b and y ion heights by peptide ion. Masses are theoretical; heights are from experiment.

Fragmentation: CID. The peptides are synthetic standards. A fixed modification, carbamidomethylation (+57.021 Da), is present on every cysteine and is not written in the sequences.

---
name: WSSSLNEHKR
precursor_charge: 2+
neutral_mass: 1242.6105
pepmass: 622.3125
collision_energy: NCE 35
peak_mz: [485.757,529.273,683.358,970.506,1069.506,883.474,440.273,569.315,796.442,442.241,1057.538,274.119,303.214,941.411,448.183,561.267,398.725,535.257,804.352]
RelativeIntensity: [1.00,0.59,0.46,0.46,0.35,0.27,0.24,0.22,0.22,0.14,0.14,0.08,0.08,0.08,0.05,0.05,0.03,0.03,0.03]
ion: ["y8^2+","y9^2+","y5","y8","b9","y7","y3","y4","y6","y7^2+","y9","b2","y2","b8","b4","b5","y6^2+","b9^2+","b7"]

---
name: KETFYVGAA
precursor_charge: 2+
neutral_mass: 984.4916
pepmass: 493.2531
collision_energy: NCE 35
peak_mz: [448.729,768.393,896.451,825.414,669.324,218.114,317.182,413.211,480.245,506.261,359.193,627.314,161.092,728.361,258.145]
RelativeIntensity: [1.00,0.60,0.29,0.25,0.22,0.14,0.13,0.13,0.10,0.09,0.04,0.04,0.03,0.03,0.02]
ion: ["b8^2+","b6","b8","b7","b5","y3","y4","b7^2+","y5","b4","b3","y6","y2","y7","b2"]

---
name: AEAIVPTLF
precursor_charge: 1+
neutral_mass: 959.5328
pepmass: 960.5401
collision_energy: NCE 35
peak_mz: [477.271,795.461,484.277,576.339,682.377,385.208,689.423,279.170,760.460,581.329]
RelativeIntensity: [1.00,0.95,0.15,0.14,0.12,0.03,0.03,0.02,0.02,0.01]
ion: ["y4","b8","b5","y5","b7","b4","y6","y2","y7","b6"]